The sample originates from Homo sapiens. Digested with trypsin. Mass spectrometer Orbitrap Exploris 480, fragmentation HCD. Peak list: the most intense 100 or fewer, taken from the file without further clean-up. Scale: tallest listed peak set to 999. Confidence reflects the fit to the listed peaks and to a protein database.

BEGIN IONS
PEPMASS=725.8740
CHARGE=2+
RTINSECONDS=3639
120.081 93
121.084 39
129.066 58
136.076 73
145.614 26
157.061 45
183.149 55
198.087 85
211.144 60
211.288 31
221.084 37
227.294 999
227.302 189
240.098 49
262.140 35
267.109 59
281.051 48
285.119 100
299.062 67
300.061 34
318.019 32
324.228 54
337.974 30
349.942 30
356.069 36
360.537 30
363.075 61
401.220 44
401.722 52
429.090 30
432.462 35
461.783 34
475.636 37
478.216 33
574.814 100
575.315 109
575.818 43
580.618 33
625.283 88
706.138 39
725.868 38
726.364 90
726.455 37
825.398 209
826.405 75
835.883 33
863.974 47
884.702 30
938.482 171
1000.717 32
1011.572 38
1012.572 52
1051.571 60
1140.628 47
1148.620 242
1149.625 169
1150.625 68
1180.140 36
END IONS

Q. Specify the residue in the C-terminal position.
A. K, lysine.

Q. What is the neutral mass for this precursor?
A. Neutral mass: 1449.733 Da; formula: (m/z − 1.00728) × 2.

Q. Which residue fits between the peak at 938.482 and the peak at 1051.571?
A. The spacing comes out at 113.089. That corresponds to leucine or isoleucine (L/I), residue mass 113.084.

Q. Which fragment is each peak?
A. 262.140 y2; 478.216 y4; 625.283 y5; 825.398 y7; 938.482 y8; 1051.571 y9; 1148.620 y10; 574.814 y10++; 129.066 b2; 198.087 b3-H2O; 285.119 b4-H2O; 324.228 internal PLI; 120.081 immonium F; 575.315 y10++ isotope; 575.818 y10++ 2nd isotope; 826.405 y7 isotope; 1149.625 y10 isotope; 1150.625 y10 2nd isotope

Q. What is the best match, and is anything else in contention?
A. GASSPLITVFTDDK, probability 0.99

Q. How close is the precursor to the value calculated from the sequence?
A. Referenced to the computed m/z of 725.8748, the error is -1.2 ppm.